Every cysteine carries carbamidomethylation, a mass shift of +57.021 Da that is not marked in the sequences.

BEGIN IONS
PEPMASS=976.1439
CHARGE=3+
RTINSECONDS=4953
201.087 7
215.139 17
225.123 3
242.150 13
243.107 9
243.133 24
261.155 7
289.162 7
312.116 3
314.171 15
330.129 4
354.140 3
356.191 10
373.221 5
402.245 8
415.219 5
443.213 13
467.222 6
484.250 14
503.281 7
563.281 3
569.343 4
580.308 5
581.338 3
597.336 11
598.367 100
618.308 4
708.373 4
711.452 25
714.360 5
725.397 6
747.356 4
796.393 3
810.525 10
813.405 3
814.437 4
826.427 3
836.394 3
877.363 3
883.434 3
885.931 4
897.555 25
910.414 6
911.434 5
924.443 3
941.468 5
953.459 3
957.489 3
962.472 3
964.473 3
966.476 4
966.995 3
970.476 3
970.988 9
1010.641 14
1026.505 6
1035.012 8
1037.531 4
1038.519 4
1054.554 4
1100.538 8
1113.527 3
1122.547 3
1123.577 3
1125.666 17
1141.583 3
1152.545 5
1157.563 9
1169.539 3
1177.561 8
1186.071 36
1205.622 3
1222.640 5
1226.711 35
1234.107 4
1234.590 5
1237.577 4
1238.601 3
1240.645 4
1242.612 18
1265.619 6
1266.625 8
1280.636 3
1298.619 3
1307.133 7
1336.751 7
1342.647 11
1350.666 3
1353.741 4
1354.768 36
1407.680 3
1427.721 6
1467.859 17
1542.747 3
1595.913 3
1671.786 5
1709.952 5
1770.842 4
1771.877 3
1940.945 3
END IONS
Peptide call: LEAELGNMQGLVEDFKNKYEDEINK (0.99)
PTMs: none; Monoisotopic mass: 2925.4066 Da; Share of listed intensity explained: 36%; Backbone bonds with an ion: 20 of 24; Precursor neutral mass: 2925.410 Da
Matched peaks:
1186.07 y20^2+
243.13 b2
1242.61 y21^2+
215.14 a2
314.17 b3
443.21 b4
1342.65 y23^2+
970.99 y16^2+
1157.56 y19^2+
1177.56 y20-NH3^2+
1100.54 y18^2+
1035.01 y17^2+
261.16 y2
1307.13 y22^2+
503.28 y4
1026.51 y17-NH3^2+
1427.72 y11
910.41 y7
1671.79 y13
415.22 a4
714.36 y11^2+
1152.55 y9
1770.84 y14
1038.52 y8
1234.11 y21-NH3^2+
330.13 int EAE
618.31 y5
885.93 y14^2+
747.36 y6
836.39 y13^2+
1542.75 y12
225.12 b2-H2O
1940.95 y16
1280.64 y10
1298.62 y22-NH3^2+
1238.60 b12-NH3
312.12 int EAE-H2O
962.47 y16-NH3^2+
970.48 precursor-NH3^3+
Looks chimeric with: LQNQLQTDLSVIPVINR (2+), giving b2 242.15, y2 289.16, b3 356.19, y3 402.25, b4 484.25, b5 597.34, y5 598.37, y6 711.45, b6 725.40, y8 897.56, b8 941.47, y9 1010.64, b9 1054.55, y10 1125.67, b10 1141.58, y11 1226.71, b11 1240.65, b12 1353.74, y12 1354.77, y13 1467.86, y14 1595.91, y15 1709.95

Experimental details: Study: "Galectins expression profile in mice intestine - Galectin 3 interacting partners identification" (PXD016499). Sample species: Mus musculus. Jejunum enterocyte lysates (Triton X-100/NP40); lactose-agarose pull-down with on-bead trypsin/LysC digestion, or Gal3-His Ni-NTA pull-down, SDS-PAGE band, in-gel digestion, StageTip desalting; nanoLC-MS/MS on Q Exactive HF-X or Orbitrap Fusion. Protein cleavage by trypsin. Fragmented by HCD.